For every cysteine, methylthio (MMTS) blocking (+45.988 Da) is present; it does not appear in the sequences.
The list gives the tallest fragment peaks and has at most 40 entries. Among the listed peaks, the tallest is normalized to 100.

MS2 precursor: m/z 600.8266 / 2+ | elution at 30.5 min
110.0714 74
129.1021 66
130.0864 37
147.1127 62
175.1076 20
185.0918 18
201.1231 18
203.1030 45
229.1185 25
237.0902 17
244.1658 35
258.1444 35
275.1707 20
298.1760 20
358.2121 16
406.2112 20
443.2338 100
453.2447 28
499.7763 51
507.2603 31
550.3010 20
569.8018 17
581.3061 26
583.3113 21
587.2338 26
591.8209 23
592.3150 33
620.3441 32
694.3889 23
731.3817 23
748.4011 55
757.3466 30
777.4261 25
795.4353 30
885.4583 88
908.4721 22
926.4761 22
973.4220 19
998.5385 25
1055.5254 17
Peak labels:
y(7)²⁺	443.23
y(7)	885.46
immonium H	110.07
y(1)-H2O	129.10
y(1)	147.11
y(6)	748.40
y(8)²⁺	499.78
b(2)	203.10
y(1)-NH3	130.09
y(2)-NH3	258.14
prec-NH3²⁺	592.32
y(5)	620.34
y(4)	507.26
b(7)	795.44
b(4)	453.24
b(5)	581.31
y(8)	998.54
b(7)-H2O	777.43
b(6)	694.39
prec-H2O²⁺	591.82
y(6)-NH3	731.38
b(8)	926.48
b(8)-H2O	908.47
y(2)	275.17
y(3)	406.21
b(3)-H2O	298.18
a(2)	175.11
y(9)²⁺	550.30
b(2)-H2O	185.09
Suggested sequence: TTIHQLTMQK
Chance of being right: 0.99
PTMs: none
Chemical formula: C51H89N15O16S
Intensity explained: 82%
Protein: Desmoplakin (Dsp, F1LMV6)

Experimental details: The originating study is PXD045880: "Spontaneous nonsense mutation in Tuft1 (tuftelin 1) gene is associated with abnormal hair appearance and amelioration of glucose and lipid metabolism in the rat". Organism: Rattus norvegicus. Sample conditions: strain: BXH6 recombinant inbred; material: liver; genotype: Tuft1 nonsense mutant. Digest: trypsin. Instrument: Orbitrap Exploris 480, HCD.